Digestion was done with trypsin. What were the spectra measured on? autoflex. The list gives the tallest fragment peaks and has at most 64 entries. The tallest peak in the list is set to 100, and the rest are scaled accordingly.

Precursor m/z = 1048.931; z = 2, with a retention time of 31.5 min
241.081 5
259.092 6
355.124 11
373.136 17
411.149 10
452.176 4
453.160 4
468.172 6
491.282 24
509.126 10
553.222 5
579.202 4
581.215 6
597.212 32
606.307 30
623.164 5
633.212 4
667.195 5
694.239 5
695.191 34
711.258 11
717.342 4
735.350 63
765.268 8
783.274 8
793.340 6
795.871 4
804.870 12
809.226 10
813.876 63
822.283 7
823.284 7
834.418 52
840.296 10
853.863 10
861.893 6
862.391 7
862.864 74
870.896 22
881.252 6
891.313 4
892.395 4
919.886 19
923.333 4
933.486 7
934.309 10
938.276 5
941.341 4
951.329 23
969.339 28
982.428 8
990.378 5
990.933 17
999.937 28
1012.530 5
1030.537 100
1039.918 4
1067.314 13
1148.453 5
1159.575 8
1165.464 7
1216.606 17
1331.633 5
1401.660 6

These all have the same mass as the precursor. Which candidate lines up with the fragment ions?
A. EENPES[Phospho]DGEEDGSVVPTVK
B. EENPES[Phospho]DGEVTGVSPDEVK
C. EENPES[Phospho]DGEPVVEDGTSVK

Option C. Matching the b and y ions to the spectrum gives 11 for A, 11 for B and 16 for C.

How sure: secure
Matched peaks: y_10 at 1030.537; y_16^2 at 862.864; y_7 at 735.350; y_16-H3PO4^2 at 813.876; y_8 at 834.418; int. PES[Phospho]DGE at 695.191; y_6 at 606.307; b_9-H3PO4 at 969.339; parent-H3PO4^2 at 999.937; y_5 at 491.282; y_17-H3PO4^2 at 870.896; y_17^2 at 919.886; b_3 at 373.136; y_12 at 1216.606; b_9 at 1067.314; b_3-H2O at 355.124; y_16-H2O^2 at 853.863; int. PES[Phospho]D at 509.126; b_8-H3PO4 at 840.296; b_7-H3PO4 at 783.274; y_11 at 1159.575; b_11-H3PO4 at 1165.464; y_9 at 933.486; b_7 at 881.252; b_2 at 259.092; b_5-H2O at 581.215; b_2-H2O at 241.081; b_8 at 938.276; y_13 at 1331.633; y_10-H2O at 1012.530; b_4-NH3 at 453.160; y_7-H2O at 717.342; b_4-H2O at 452.176; parent-H2O^2 at 1039.918